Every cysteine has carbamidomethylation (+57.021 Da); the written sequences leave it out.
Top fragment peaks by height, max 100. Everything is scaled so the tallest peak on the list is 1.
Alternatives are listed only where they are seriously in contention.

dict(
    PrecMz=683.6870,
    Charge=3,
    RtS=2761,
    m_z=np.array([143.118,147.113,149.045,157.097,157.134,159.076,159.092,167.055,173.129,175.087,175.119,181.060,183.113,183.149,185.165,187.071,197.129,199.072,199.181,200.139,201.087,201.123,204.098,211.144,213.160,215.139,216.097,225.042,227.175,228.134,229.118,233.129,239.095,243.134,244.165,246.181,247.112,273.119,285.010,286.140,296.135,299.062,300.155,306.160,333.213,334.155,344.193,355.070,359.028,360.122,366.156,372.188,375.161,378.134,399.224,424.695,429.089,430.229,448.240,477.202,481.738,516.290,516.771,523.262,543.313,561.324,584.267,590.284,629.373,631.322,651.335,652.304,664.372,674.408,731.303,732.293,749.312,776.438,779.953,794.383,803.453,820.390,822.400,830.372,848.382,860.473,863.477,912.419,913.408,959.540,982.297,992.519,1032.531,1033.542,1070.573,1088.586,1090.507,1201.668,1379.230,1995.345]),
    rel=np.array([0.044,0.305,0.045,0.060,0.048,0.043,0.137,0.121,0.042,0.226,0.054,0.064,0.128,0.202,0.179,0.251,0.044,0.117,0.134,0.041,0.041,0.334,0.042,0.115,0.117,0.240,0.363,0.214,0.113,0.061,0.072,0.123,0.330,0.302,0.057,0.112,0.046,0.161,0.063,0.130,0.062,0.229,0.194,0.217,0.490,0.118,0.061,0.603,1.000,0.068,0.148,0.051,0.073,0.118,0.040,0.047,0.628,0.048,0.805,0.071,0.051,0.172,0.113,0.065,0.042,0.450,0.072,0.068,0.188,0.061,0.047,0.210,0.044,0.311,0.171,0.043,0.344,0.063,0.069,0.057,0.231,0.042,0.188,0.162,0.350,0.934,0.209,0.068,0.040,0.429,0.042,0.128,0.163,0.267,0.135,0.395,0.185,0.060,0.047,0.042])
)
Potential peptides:
1. SQGVETM(ox)VLEVGELLN(deam)SVK	0.99
Chemical formula: C87H149N21O33S
Calculated mass: 2048.0347 Da
Explained intensity: 44%
Backbone bonds with an ion: 15 of 18
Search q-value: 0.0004
Taxon: Acetivibrio thermocellus
Observed mass: 2048.039 Da
Order not fixed by the main ion series: S1-Q2, E5-M7
Ions assigned: y1 147.11; b2-17 199.07; b2 216.10; y2 246.18; b3 273.12; GVE internal 286.14; GEL internal 300.16; y3 333.21; a4 344.19; ETM(ox)-18 internal 360.12; b4 372.19; ETM(ox) internal 378.13; LEVG internal 399.22; y4-18 430.23; y4 448.24; VETM(ox) internal 477.20; y5-18 543.31; y5 561.32; b6-18 584.27; y6 674.41; b7-18 731.30; b7-17 732.29; b7 749.31; y7 803.45; a8 820.39; b8-18 830.37; b8 848.38; y8 860.47; y9 959.54; y10-18 1070.57; y10 1088.59; b10 1090.51; y11 1201.67

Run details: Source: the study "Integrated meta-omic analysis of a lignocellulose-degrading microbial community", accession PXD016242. Sample conditions: organism: SEM1b microbial consortium (Ruminiclostridium thermocellum, Coprothermobacter proteolyticus, Methanothermobacter thermautotrophicus and others); material: cells from culture; medium: spruce cellulose medium; time: 13 h. The protein sample was treated with trypsin for digestion. Fragment spectra were generated by HCD and measured on Q Exactive.